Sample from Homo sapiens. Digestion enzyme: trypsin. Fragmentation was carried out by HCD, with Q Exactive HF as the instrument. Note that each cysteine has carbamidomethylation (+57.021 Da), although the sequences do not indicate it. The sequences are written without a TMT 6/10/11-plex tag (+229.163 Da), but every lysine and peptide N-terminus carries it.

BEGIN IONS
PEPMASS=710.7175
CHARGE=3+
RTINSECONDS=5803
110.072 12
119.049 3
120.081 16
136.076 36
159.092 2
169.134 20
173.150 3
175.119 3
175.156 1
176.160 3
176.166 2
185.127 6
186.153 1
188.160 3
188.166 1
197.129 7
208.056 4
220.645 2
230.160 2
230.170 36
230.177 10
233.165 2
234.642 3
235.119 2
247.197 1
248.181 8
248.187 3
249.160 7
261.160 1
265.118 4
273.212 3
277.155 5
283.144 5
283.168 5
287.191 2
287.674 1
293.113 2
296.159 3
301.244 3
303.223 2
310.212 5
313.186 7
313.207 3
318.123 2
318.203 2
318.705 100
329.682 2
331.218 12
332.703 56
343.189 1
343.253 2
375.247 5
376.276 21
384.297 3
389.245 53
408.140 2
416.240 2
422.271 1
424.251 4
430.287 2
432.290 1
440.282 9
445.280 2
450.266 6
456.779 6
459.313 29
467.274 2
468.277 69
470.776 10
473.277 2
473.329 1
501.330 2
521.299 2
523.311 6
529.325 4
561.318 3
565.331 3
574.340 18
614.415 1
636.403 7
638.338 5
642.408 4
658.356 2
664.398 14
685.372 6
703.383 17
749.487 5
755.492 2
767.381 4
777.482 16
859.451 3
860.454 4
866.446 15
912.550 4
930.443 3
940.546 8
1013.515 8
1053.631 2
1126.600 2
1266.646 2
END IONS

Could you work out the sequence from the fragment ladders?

Precursor (3+) at m/z 710.7175: neutral mass 2129.131 Da.

Series: y; read from: C-terminus; start: water plus a proton (19.018):
y1 376.276: +357.258 = K(+229.16)
y2 523.311: +147.035 = M(+15.99)
y3 638.338: +115.027 = D
y4 767.381: +129.043 = E
y5 930.443: +163.062 = Y
Last y ion to MH+: 1199.69 = an unassigned stretch

b series from the N-terminal end, starting value H+ (1.007):
b1 331.218: +330.211 = T with the terminal +229.16
b2 468.277: +137.059 = H
b3 565.331: +97.054 = P
b4 664.398: +99.067 = V
b5 777.482: +113.084 = L/I
b6 940.546: +163.064 = Y
b7 1053.631: +113.085 = L/I

b 1053.631 plus y 930.443 differs from the neutral mass plus two protons by 147.07 = F

THPVLYLFYEDM[Oxidation]K, calculated mass 2129.127 Da, is the peptide that was matched. Telling L from I takes more than these masses.

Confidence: secure
Peaks accounted for: [(376.276, "y1 +K"), (523.311, "y2 +M[Oxidation]"), (638.338, "y3 +D"), (767.381, "y4 +E"), (930.443, "y5 +Y"), (331.218, "b1 +T"), (468.277, "b2 +H"), (234.642, "b2(2+)"), (565.331, "b3 +P"), (283.168, "b3(2+)"), (664.398, "b4 +V"), (332.703, "b4(2+)"), (777.482, "b5 +L"), (389.245, "b5(2+)"), (940.546, "b6 +Y"), (470.776, "b6(2+)"), (1053.631, "b7 +L"), (459.313, "y2-CH4SO"), (574.340, "y3-CH4SO"), (703.383, "y4-CH4SO"), (866.446, "y5-CH4SO"), (1013.515, "y6-CH4SO"), (1126.600, "y7-CH4SO"), (450.266, "b2-H2O"), (303.223, "a1"), (440.282, "a2"), (636.403, "a4"), (749.487, "a5"), (912.550, "a6"), (169.134, "PV-CO internal"), (197.129, "PV internal"), (233.165, "LF-CO internal"), (235.119, "HP internal"), (249.160, "LY-CO internal"), (261.160, "LF internal"), (265.118, "YE-CO internal"), (277.155, "LY internal"), (293.113, "YE internal"), (310.212, "PVL internal"), (408.140, "YED internal"), (473.277, "PVLY internal"), (110.072, "Imm-H"), (120.081, "Imm-F"), (136.076, "Imm-Y"), (230.170, "whole tag")]